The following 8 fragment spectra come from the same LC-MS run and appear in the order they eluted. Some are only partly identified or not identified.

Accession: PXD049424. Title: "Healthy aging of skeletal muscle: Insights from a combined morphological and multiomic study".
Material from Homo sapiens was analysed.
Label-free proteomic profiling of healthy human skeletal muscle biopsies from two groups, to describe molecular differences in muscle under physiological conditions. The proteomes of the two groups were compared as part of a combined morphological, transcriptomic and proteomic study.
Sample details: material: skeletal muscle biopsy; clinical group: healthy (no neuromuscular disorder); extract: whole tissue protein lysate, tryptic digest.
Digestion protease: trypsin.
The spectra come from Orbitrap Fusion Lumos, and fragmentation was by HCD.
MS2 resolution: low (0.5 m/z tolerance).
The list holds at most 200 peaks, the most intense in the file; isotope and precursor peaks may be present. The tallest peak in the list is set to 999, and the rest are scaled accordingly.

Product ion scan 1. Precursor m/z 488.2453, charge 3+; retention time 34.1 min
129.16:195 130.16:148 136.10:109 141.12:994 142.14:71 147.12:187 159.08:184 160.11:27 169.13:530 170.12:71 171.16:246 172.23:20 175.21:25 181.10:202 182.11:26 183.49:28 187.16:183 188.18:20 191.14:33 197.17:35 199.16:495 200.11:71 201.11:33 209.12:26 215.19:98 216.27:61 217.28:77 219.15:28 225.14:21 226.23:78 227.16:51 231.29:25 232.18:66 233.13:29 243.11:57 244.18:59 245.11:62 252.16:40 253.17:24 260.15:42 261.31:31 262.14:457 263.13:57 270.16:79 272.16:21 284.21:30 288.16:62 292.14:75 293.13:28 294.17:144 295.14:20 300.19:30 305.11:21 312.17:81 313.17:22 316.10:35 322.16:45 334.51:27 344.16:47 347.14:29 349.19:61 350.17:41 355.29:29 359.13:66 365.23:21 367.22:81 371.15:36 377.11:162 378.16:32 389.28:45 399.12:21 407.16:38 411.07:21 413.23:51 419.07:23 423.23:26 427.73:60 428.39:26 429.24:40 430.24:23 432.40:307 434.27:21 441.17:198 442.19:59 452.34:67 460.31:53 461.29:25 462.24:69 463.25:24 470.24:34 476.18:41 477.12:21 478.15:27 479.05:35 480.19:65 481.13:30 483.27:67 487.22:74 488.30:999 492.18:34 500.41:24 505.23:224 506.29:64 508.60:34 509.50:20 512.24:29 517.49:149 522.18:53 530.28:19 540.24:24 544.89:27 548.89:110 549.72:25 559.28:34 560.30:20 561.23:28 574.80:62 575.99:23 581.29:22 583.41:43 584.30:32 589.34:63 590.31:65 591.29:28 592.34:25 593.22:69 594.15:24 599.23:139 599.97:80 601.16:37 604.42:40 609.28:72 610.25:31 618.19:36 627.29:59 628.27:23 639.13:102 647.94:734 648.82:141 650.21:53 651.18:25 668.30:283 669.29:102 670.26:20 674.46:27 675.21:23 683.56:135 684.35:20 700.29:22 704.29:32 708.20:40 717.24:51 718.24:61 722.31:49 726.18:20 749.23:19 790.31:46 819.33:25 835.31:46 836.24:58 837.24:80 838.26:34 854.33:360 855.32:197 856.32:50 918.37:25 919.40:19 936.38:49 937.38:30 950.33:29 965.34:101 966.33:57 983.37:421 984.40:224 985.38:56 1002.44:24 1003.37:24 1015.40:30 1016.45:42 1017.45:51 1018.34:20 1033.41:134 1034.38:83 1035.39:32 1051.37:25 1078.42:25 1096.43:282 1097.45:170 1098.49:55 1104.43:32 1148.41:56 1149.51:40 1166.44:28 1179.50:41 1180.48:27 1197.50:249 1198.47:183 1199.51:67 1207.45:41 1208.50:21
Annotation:
147.12 y1 +K
262.14 y2 +D
377.11 y3 +D
505.23 y4 +K
668.30 y5 +Y
854.33 y6 +W
983.37 y7 +E
1096.43 y8 +I
548.89 y8²⁺
1197.50 y9 +T
599.23 y9²⁺
647.94 y10²⁺ +P
432.40 y10³⁺
683.56 y11²⁺ +A
169.13 b2 +PA
367.22 b4 +PT
609.28 b6 +IE
129.16 y1-H2O
141.12 a2
136.10 immonium Y
159.08 immonium W
378.16 y3 isotope
506.29 y4 isotope
610.25 b6 isotope
669.29 y5 isotope
855.32 y6 isotope
984.40 y7 isotope
1097.45 y8 isotope
1198.47 y9 isotope
Possible peptides: {"PAPTIEWYKDDK": 0.99}
Precursor mass error: +0.1 ppm
Taxon: Homo sapiens
Neutral mass: 1461.714 Da

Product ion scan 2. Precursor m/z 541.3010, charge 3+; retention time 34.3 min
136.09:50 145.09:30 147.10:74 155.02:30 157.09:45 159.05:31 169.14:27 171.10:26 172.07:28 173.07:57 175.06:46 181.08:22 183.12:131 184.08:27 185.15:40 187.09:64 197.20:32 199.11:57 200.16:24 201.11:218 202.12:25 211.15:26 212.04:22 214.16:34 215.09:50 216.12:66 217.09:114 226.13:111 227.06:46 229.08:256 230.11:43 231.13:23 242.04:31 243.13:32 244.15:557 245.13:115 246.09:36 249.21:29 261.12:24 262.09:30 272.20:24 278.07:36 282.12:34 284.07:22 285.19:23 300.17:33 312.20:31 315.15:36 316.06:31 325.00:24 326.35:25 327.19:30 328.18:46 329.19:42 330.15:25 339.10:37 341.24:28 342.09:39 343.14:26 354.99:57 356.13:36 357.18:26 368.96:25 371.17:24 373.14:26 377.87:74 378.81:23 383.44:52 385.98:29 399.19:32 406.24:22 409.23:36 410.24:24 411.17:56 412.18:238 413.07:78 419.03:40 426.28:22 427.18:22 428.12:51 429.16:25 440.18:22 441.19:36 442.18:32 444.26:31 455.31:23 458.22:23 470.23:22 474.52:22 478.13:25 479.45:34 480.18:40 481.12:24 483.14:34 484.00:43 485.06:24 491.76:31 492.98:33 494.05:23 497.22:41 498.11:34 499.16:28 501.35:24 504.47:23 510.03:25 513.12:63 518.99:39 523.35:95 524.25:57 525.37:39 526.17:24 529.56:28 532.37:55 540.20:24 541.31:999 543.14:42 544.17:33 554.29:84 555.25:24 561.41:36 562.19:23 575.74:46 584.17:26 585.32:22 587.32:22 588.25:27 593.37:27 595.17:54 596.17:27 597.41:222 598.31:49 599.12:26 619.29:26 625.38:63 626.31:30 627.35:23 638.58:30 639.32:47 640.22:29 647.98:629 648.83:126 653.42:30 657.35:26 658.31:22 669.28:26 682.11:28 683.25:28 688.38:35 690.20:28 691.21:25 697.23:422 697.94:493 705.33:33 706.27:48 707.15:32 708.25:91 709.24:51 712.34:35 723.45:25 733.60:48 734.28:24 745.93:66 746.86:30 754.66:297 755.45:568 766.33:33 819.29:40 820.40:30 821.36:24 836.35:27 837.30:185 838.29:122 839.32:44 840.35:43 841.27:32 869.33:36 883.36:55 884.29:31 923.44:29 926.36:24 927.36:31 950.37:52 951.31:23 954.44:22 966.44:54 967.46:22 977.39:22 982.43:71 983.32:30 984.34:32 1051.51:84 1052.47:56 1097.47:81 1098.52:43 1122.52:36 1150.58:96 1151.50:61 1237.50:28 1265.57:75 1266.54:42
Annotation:
147.10 y1 +K
244.15 y2 +P
315.15 y3 +A
412.18 y4 +P
966.44 y9
597.41 y11²⁺ +AR
647.98 y12²⁺ +T
697.23 y13²⁺ +V
754.66 y14²⁺ +D
229.08 b2 +LD
328.18 b3 +V
1097.47 b10
226.13 y2-H2O
745.93 y14-H2O²⁺
411.17 b4-H2O
201.11 a2
300.17 a3
413.07 y4 isotope
967.46 y9 isotope
1098.52 b10 isotope
Possible peptides: {"LDVTARPNQ[Deamidated]TLPAPK": 0.85, "LDVTARPN[Deamidated]QTLPAPK": 0.10}
Localization is not certain.
Precursor mass error: -1.4 ppm
Taxon: Homo sapiens
Neutral mass: 1620.881 Da

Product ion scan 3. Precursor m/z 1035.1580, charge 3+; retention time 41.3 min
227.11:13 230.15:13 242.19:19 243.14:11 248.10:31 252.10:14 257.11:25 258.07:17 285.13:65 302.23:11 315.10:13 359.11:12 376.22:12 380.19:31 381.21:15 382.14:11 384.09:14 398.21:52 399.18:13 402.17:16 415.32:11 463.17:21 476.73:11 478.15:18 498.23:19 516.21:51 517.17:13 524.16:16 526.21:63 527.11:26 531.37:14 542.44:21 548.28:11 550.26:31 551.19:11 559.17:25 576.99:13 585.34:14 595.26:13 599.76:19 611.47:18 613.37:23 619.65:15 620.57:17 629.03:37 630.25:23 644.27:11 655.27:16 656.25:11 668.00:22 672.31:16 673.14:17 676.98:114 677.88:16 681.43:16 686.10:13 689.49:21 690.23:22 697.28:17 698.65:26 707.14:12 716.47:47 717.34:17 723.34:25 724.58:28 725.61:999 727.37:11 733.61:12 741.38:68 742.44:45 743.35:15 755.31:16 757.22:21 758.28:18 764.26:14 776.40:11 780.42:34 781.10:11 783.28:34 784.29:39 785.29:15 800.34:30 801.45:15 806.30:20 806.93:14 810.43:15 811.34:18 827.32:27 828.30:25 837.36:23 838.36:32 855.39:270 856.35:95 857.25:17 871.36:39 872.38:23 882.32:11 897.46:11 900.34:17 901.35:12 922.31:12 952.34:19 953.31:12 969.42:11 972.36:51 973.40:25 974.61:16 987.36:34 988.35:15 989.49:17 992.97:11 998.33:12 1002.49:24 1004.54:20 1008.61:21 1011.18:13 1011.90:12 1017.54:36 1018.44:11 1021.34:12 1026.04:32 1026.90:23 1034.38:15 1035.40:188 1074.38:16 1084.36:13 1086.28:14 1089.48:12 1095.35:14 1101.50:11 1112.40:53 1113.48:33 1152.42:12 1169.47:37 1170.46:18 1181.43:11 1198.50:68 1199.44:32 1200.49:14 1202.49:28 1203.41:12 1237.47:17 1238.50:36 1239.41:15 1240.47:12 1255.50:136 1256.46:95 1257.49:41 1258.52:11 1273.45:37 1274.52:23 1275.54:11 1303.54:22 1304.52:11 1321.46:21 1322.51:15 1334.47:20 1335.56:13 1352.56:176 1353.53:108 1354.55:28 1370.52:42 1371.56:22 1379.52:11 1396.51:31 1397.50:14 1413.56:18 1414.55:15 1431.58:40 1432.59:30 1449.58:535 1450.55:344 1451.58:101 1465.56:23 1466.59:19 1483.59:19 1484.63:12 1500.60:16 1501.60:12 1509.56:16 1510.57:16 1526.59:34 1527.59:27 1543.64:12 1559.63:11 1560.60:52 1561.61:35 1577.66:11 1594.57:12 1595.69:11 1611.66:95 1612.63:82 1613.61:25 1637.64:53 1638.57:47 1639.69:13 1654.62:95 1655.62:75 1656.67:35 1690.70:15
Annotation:
248.10 y2 +TK
463.17 y4 +SQ
550.26 y5 +S
784.29 y7 +SF
871.36 y8 +S
972.36 y9 +T
1198.50 y11 +PE
1255.50 y12 +G
1352.56 y13 +P
676.98 y13²⁺
1449.58 y14 +P
725.61 y14²⁺
285.13 b2 +HF
398.21 b3 +I
526.21 b4 +Q
613.37 b5 +S
741.38 b6 +Q
855.39 b7 +N
1112.40 b9 +PC[Carbamidomethyl]
1169.47 b10 +G
1526.59 b13 +SR[Deamidated]L
1654.62 b14 +Q
1431.58 y14-H2O
380.19 b3-H2O
723.34 b6-H2O
838.36 b7-NH3
1396.51 b12-NH3
1637.64 b14-NH3
257.11 a2
399.18 b3 isotope
527.11 b4 isotope
551.19 y5 isotope
785.29 y7 isotope
856.35 b7 isotope
872.38 y8 isotope
973.40 y9 isotope
1113.48 b9 isotope
1170.46 b10 isotope
1199.44 y11 isotope
1397.50 b12-NH3 isotope
1450.55 y14 isotope
1527.59 b13 isotope
1638.57 b14-NH3 isotope
1655.62 b14 isotope
Possible peptides: {"HFIQSQNPC[Carbamidomethyl]GSR[Deamidated]LQPPGPETSSFSSQTK": 0.90}
Precursor mass error: +1.8 ppm
Taxon: Homo sapiens
Neutral mass: 3102.452 Da

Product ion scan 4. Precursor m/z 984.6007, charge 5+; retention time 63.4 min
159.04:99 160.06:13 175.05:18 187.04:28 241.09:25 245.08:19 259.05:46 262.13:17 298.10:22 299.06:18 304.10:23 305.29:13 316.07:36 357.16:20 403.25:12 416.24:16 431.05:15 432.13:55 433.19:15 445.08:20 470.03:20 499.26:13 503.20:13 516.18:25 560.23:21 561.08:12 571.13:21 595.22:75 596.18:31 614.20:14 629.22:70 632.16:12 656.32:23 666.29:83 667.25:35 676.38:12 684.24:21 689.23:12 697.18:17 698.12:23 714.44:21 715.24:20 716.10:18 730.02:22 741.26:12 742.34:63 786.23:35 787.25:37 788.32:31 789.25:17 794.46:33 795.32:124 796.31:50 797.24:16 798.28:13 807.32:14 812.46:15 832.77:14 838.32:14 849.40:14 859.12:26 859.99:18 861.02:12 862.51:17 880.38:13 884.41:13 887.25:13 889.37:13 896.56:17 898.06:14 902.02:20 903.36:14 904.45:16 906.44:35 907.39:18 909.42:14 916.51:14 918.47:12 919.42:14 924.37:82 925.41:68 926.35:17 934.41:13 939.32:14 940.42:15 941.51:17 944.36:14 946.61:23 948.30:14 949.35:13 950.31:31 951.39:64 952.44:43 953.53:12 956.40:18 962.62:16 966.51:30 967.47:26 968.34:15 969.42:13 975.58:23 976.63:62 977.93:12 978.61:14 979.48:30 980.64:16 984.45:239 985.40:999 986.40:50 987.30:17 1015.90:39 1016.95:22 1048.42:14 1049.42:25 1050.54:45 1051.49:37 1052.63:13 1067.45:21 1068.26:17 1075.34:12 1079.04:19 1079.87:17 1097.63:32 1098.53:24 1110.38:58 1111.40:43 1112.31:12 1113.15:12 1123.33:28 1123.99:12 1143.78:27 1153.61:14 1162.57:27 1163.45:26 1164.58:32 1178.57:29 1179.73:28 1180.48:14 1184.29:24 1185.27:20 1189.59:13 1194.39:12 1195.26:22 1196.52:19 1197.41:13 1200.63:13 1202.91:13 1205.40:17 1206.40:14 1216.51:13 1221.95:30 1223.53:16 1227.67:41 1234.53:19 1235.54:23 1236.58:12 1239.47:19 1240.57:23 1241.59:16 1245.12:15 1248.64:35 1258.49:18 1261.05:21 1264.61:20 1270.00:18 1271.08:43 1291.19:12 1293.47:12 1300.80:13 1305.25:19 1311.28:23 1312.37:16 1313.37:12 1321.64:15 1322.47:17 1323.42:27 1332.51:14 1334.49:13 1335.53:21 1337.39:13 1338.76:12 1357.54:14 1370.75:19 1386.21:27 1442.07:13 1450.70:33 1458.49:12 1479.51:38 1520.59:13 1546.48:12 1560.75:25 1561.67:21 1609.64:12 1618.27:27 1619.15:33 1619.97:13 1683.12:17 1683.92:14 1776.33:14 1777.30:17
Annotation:
175.05 y1 +R
304.10 y2 +E
432.13 y3 +Q
595.22 y4 +Y
666.29 y5 +A
795.32 y6 +E
924.37 y7 +E
1110.38 y8 +W
1239.47 y9 +E
357.16 b3 +KEV
1067.45 b8
1196.52 b9 +E
1458.49 b11 +DF
794.46 b12²⁺ +E
951.39 b15²⁺ +EGQ
1015.90 b16²⁺ +E
1321.64 b20²⁺
1386.21 b21²⁺ +E
1450.70 b22²⁺ +E
1560.75 b24²⁺ +GY
1618.27 b25²⁺ +D
241.09 b2-NH3
1293.47 b10-H2O
159.04 immonium W
433.19 y3 isotope
596.18 y4 isotope
667.25 y5 isotope
796.31 y6 isotope
1068.26 b8 isotope
1111.40 y8 isotope
1197.41 b9 isotope
Possible peptides: {"KEVHEEWEEDFEEGQEYYEREEGYDEGEEEWEEAYQER with an M+1 precursor": 0.99}
Taxon: Homo sapiens
Neutral mass: 4917.967 Da (M+1 peak)

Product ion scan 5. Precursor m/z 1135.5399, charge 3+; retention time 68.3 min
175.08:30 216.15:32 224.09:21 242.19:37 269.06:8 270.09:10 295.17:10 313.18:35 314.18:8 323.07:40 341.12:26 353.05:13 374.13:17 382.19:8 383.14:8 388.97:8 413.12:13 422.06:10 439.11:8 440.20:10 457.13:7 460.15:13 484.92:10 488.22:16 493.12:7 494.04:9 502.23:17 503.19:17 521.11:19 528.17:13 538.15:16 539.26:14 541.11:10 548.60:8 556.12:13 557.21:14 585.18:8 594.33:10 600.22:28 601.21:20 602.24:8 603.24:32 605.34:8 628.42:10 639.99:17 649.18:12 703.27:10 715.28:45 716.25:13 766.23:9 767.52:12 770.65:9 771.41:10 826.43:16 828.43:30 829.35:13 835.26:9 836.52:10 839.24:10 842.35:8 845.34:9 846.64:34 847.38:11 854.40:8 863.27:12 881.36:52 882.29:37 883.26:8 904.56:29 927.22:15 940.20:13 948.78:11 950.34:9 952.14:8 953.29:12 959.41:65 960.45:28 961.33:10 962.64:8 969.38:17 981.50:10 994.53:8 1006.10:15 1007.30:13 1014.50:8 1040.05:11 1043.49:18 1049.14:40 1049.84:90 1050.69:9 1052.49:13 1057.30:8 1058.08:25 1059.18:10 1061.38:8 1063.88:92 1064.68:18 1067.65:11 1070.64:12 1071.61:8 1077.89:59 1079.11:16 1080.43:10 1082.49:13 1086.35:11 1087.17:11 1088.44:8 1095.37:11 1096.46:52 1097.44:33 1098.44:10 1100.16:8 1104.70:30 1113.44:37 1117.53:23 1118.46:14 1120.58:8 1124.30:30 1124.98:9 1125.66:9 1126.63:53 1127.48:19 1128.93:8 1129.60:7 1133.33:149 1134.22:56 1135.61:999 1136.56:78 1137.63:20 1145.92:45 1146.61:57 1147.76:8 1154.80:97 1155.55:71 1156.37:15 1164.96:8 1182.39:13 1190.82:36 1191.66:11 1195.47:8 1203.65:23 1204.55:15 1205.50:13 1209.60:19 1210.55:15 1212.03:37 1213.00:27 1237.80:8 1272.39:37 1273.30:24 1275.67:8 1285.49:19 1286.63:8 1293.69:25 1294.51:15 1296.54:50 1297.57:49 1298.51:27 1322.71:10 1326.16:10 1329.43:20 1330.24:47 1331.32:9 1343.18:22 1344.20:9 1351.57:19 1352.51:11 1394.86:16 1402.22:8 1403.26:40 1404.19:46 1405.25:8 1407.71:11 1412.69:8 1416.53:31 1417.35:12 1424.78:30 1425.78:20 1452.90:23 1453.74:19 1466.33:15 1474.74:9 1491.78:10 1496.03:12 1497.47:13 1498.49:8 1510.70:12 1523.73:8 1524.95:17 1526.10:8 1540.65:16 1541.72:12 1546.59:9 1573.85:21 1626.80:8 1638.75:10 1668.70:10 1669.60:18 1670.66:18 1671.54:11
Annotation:
175.08 y1 +R
374.13 y3 +AQ
502.23 y4 +Q
1540.65 y13
1006.10 y17²⁺
1070.64 y18²⁺ +E
1154.80 y20²⁺ +PA
1212.03 y21²⁺ +D
1293.69 y22²⁺ +Y
1424.78 y24²⁺ +FD
1063.88 y28³⁺
216.15 b2 +TN
313.18 b3 +P
457.13 b5 +GS
556.12 b6 +V
703.27 b7 +F
981.50 b9 +DY
1096.46 b10 +D
1402.22 b25²⁺
295.17 b3-H2O
440.20 b5-NH3
1541.72 y13 isotope
Possible peptides: {"TNPGSVFDYDPAEDNIQSRSLHMIN[Deamidated]VQAQR with an M+1 precursor": 0.65, "TNPGSVFDYDPAEDN[Deamidated]IQSRSLHMINVQAQR with an M+1 precursor": 0.15, "TNPGSVFDYDPAEDNIQ[Deamidated]SRSLHMINVQAQR with an M+1 precursor": 0.05}
Taxon: Homo sapiens
Neutral mass: 3403.598 Da (M+1 peak)

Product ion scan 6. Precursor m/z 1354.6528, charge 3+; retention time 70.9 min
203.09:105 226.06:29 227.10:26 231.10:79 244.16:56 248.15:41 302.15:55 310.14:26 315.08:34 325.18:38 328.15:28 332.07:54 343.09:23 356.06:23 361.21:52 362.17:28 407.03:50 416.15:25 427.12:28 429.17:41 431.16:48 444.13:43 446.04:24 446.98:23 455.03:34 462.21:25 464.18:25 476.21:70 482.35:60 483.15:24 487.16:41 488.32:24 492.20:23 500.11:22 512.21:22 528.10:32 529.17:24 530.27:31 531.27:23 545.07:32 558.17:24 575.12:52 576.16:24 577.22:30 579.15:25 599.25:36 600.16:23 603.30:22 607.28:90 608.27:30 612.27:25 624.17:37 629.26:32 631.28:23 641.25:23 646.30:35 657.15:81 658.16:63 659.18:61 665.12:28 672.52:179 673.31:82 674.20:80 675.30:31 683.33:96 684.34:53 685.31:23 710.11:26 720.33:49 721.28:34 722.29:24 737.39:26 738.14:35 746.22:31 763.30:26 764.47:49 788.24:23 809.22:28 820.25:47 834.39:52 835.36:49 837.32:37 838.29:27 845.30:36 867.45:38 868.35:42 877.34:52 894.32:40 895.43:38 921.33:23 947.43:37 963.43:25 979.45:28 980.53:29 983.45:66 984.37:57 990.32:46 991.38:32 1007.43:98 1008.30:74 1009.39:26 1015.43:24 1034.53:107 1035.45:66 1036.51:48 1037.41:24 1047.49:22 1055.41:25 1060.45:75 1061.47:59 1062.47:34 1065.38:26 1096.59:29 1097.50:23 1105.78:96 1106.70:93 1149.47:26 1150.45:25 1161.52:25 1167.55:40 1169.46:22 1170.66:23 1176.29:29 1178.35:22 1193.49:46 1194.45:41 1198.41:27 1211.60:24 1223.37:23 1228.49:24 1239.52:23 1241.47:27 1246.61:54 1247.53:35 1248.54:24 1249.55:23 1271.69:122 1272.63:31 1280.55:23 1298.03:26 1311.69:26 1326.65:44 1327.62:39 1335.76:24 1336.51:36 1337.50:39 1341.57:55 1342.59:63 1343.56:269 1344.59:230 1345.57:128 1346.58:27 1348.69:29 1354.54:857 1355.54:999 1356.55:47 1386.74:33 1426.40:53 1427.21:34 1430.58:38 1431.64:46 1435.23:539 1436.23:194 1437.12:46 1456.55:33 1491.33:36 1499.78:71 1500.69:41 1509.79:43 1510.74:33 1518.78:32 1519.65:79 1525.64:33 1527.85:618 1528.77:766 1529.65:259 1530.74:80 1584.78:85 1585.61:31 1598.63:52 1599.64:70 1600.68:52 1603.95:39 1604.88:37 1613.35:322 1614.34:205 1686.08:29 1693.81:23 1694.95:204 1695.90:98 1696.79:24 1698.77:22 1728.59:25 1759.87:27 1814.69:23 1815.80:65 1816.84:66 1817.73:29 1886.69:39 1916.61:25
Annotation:
248.15 y2 +TK
361.21 y3 +I
476.21 y4 +D
607.28 y5 +M
720.33 y6 +I
1431.64 y13
1528.77 y14 +P
1599.64 y15 +A
1815.80 y17 +SE
672.52 y19³⁺ +KA
1271.69 y24²⁺
1435.23 y27²⁺ +PTE
1499.78 y28²⁺ +E
1527.85 y29²⁺ +G
1584.78 y30²⁺ +I
1613.35 y31²⁺ +G
1694.95 y32²⁺ +Y
231.10 b2 +VM
302.15 b3 +A
431.16 b4 +E
837.32 b7 +NEY
894.32 b8 +G
1007.43 b9 +I
1193.49 b11 +GE
657.15 b6-NH3
203.09 a2
608.27 y5 isotope
1008.30 b9 isotope
1194.45 b11 isotope
1529.65 y14 isotope
1600.68 y15 isotope
1816.84 y17 isotope
Possible peptides: {"VMAENEYGIGEPTETTEPVKASEAPSPPDSLN[Deamidated]IMDITK": 0.35}
Neutral mass: 4060.937 Da

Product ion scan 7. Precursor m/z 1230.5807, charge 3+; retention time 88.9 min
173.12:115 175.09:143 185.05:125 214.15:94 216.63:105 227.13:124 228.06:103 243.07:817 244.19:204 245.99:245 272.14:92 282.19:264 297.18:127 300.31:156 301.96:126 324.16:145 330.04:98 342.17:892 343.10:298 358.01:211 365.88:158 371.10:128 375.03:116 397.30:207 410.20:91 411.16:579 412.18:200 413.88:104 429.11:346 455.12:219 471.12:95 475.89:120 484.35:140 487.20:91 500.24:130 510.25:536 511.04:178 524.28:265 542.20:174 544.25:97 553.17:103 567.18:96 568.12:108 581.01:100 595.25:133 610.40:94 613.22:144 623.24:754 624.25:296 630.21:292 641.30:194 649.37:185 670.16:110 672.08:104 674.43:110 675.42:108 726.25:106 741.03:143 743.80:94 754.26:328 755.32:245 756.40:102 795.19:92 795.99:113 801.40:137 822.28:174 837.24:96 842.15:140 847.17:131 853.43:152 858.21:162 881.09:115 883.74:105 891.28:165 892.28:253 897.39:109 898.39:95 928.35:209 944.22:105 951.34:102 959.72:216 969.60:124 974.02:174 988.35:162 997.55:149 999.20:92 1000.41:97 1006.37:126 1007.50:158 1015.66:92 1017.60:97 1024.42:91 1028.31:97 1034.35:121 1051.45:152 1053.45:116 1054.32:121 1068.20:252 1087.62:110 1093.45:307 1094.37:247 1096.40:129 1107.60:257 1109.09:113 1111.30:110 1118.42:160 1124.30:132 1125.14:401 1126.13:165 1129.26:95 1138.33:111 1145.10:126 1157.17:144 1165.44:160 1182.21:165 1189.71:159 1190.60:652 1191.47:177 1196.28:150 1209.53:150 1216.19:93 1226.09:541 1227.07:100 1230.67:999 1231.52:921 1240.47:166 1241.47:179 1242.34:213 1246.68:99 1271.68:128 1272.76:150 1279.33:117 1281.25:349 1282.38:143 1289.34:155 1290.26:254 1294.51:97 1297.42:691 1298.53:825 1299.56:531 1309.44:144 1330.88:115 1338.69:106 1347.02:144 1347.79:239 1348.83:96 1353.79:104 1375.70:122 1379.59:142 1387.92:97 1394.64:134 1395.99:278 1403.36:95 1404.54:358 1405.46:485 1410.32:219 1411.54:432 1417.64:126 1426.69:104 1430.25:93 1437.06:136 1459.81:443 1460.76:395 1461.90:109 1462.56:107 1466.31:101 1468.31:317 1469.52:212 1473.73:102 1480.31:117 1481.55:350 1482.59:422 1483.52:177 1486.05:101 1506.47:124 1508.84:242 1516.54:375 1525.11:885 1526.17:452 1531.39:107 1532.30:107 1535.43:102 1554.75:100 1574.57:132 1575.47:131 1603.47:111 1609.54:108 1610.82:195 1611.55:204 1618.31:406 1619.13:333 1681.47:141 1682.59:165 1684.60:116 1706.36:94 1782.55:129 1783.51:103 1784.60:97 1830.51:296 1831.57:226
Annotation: no ion series assigned
Possible peptides: unknown
Neutral mass: 3688.720 Da

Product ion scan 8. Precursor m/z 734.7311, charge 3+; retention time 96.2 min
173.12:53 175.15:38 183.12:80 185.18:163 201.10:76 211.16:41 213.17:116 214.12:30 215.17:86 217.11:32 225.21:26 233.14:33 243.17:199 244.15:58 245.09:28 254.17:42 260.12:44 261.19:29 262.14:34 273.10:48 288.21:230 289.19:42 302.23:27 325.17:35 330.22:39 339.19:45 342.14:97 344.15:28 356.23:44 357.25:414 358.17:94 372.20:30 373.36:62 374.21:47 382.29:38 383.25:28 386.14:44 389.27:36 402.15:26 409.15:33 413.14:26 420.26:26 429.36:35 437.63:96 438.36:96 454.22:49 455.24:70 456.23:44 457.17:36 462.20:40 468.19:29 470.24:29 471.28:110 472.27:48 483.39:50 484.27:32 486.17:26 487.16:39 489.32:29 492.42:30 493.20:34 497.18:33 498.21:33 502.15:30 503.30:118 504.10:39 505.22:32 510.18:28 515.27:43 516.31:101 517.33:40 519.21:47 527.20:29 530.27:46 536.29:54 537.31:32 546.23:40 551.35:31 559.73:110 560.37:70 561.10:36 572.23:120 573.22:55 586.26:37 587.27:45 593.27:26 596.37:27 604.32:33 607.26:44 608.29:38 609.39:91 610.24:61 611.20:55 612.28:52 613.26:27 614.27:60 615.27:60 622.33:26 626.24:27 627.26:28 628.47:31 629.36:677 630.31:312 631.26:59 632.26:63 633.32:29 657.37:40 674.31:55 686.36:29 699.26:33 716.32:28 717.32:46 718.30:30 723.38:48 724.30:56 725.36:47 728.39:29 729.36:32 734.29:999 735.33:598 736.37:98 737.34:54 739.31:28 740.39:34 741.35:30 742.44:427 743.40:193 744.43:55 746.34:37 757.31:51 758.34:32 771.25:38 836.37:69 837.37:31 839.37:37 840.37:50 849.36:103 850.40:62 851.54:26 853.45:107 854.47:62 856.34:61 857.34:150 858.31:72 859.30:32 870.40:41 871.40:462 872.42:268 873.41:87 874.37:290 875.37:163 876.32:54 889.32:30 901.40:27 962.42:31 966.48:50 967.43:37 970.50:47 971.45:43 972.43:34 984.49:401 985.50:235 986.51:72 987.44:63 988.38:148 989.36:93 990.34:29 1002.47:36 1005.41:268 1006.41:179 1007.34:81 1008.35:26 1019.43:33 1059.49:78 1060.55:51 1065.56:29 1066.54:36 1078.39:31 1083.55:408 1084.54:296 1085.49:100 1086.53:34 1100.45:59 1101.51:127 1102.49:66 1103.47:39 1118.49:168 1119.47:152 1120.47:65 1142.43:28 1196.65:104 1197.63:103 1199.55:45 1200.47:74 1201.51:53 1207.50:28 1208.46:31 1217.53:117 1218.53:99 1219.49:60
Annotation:
260.12 y2 +LK
357.25 y3 +P
471.28 y4 +N
572.23 y5 +T
629.36 y6 +G
742.44 y7 +L
871.40 y8 +E
984.49 y9 +I
1083.55 y10 +V
1196.65 y11 +I
201.10 b2 +VT
462.20 b4 +FN
519.21 b5 +G
632.26 b6 +L
560.37 b10²⁺
243.17 y2-NH3
853.45 y8-H2O
614.27 b6-H2O
615.27 b6-NH3
988.38 b9-H2O
1101.51 b10-H2O
173.12 a2
857.34 b8-H2O or b16-H2O²⁺
358.17 y3 isotope
472.27 y4 isotope
573.22 y5 isotope
630.31 y6 isotope
633.32 b6 isotope
743.40 y7 isotope
854.47 y8-H2O isotope
872.42 y8 isotope
985.50 y9 isotope
1084.54 y10 isotope
Possible peptides: {"VTFNGLN[Deamidated]QMIVIELGTNPLK": 0.35, "VTFNGLNQMIVIELGTNPLK with an M+1 precursor": 0.25, "VTFNGLNQ[Deamidated]MIVIELGTNPLK": 0.20, "VTFN[Deamidated]GLNQMIVIELGTNPLK": 0.10}
Taxon: Homo sapiens
Neutral mass: 2201.171 Da